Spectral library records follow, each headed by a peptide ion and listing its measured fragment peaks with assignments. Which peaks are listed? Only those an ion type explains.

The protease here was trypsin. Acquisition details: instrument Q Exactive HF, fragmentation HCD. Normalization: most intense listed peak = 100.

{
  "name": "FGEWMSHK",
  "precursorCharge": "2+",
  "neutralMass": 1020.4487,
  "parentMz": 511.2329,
  "peaks": [[102.056, 9, "immonium E"], [104.053, 5, "immonium M"], [110.072, 8, "immonium H"], [120.081, 100, "immonium F"], [129.103, 18, "y1-H2O"], [130.087, 6, "y1-NH3"], [147.113, 11, "y1"], [159.077, 3, "int. GE-CO"], [159.092, 5, "immonium W"], [177.102, 10, "a2"], [187.072, 3, "int. GE"], [205.097, 15, "b2"], [225.098, 6, "int. SH"], [266.161, 4, "y2-H2O"], [284.172, 6, "y2"], [334.141, 4, "b3"], [371.205, 9, "y3"], [502.242, 5, "y4"], [688.325, 7, "y5"], [817.367, 4, "y6"], [874.387, 11, "y7"]]
}
Conf.: near certain

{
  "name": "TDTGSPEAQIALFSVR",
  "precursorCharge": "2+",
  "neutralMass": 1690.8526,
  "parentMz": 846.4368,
  "peaks": [[159.076, 10, "int. TG"], [175.119, 14, "y1"], [185.092, 2, "int. SP"], [189.087, 8, "a2"], [199.108, 9, "int. PE-CO"], [200.103, 2, "int. AQ"], [201.087, 3, "int. EA"], [217.082, 38, "b2"], [227.103, 22, "int. PE"], [228.097, 12, "int. TGS-H2O"], [246.109, 11, "int. TGS"], [256.093, 7, "int. DTG-H2O"], [274.103, 2, "int. DTG"], [274.187, 7, "y2"], [296.124, 3, "int. SPE-H2O"], [298.139, 13, "int. PEA"], [300.119, 3, "b3-H2O"], [314.134, 2, "int. SPE"], [318.130, 11, "b3"], [329.145, 2, "int. EAQ"], [357.140, 8, "b4-H2O"], [361.134, 3, "int. DTGS"], [361.219, 22, "y3"], [375.150, 5, "b4"], [426.198, 13, "int. PEAQ"], [444.172, 20, "b5-H2O"], [462.184, 14, "b5"], [508.288, 24, "y4"], [539.282, 6, "int. PEAQI"], [615.846, 15, "y11^2"], [621.373, 19, "y5"], [670.266, 2, "b7-H2O"], [692.410, 53, "y6"], [741.304, 2, "b8-H2O"], [805.494, 31, "y7"], [933.552, 28, "y8"], [1004.589, 38, "y9"], [1133.637, 11, "y10"], [1230.684, 100, "y11"], [1317.708, 7, "y12"], [1374.734, 8, "y13"]]
}
Conf.: near certain

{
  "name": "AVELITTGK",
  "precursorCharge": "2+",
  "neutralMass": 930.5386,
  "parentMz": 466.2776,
  "peaks": [[102.055, 3, "immonium E"], [129.102, 9, "y1-H2O"], [130.086, 5, "y1-NH3"], [143.118, 100, "a2"], [147.113, 9, "y1"], [159.077, 2, "int. TG"], [171.113, 38, "b2"], [197.129, 7, "int. IT-H2O"], [201.123, 7, "int. VE-CO"], [204.135, 2, "y2"], [215.139, 9, "int. IT"], [225.124, 2, "int. EL-H2O"], [227.176, 1, "int. LI"], [229.119, 7, "int. VE"], [243.134, 4, "int. EL"], [300.155, 11, "b3"], [305.182, 15, "y3"], [338.208, 3, "int. ELI-H2O"], [356.219, 2, "int. ELI"], [388.219, 1, "y4-H2O"], [406.230, 21, "y4"], [413.240, 1, "b4"], [501.302, 2, "y5-H2O"], [519.314, 18, "y5"], [632.399, 16, "y6"], [743.430, 9, "y7-H2O"], [761.441, 39, "y7"]]
}
Conf.: near certain

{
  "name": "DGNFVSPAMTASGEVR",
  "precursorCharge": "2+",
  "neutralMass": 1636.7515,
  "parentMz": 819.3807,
  "peaks": [[120.081, 13, "immonium F"], [172.072, 6, "int. GN"], [173.056, 8, "b2"], [175.119, 8, "y1"], [187.108, 3, "int. VS"], [234.124, 5, "int. NF-CO"], [259.103, 3, "a3"], [262.119, 2, "int. NF"], [269.088, 11, "b3-H2O"], [274.188, 12, "y2"], [287.099, 69, "b3"], [319.141, 2, "int. GNF"], [401.182, 3, "int. PAMT"], [406.173, 24, "a4"], [416.156, 2, "b4-H2O"], [434.167, 42, "b4"], [460.253, 2, "y4"], [505.241, 6, "a5"], [516.207, 7, "b5-NH3"], [533.235, 6, "b5"], [547.282, 6, "y5"], [603.242, 7, "b6-NH3"], [618.320, 6, "y6"], [620.266, 2, "b6"], [719.369, 14, "y7"], [850.407, 10, "y8"], [921.444, 7, "y9"], [1018.500, 88, "y10"], [1087.521, 5, "y11-H2O"], [1105.532, 100, "y11"], [1204.599, 24, "y12"], [1351.663, 2, "y13"]]
}
Conf.: very likely

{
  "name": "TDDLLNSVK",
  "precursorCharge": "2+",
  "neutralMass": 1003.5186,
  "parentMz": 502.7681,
  "peaks": [[129.103, 78, "y1-H2O"], [130.087, 55, "y1-NH3"], [147.113, 100, "y1"], [189.087, 86, "a2"], [199.072, 17, "b2-H2O"], [217.082, 73, "b2"], [246.182, 25, "y2"], [314.099, 16, "b3-H2O"], [332.109, 70, "b3"], [333.213, 27, "y3"], [447.257, 42, "y4"], [560.341, 63, "y5"], [673.426, 38, "y6"], [788.452, 75, "y7"], [903.479, 31, "y8"]]
}
Conf.: near certain